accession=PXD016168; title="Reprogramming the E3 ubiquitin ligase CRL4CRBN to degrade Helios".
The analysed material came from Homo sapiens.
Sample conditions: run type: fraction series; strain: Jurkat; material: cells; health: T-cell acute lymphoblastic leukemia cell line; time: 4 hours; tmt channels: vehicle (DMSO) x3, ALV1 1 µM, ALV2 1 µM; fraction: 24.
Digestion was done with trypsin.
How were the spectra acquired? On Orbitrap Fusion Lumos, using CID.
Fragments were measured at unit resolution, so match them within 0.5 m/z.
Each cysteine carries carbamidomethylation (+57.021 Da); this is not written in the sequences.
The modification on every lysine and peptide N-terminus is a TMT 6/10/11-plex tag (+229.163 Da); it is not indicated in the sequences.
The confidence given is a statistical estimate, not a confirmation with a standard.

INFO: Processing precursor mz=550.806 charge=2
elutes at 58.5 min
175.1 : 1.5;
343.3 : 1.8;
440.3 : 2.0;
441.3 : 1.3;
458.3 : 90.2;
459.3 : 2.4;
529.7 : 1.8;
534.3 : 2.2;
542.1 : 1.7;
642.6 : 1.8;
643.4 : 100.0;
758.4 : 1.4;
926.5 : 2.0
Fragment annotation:
m/z 175.1: y1 +R
m/z 458.3: y3 +PW
m/z 758.4: y6 +QGD
m/z 643.4: b4
m/z 926.5: b6 +PW
m/z 440.3: y3-H2O
m/z 459.3: y3 isotope
Best match: LQGDPWR
Assignment confidence: 0.95
Mods: only the fixed ones | Molecular formula: C47[13C]4H78N13[15N]O13 | Monoisotopic mass: 1099.5977 Da | Bonds covered: 3 of 6 | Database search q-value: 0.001 | Taxon: Homo sapiens | Precursor neutral mass: 1099.597 Da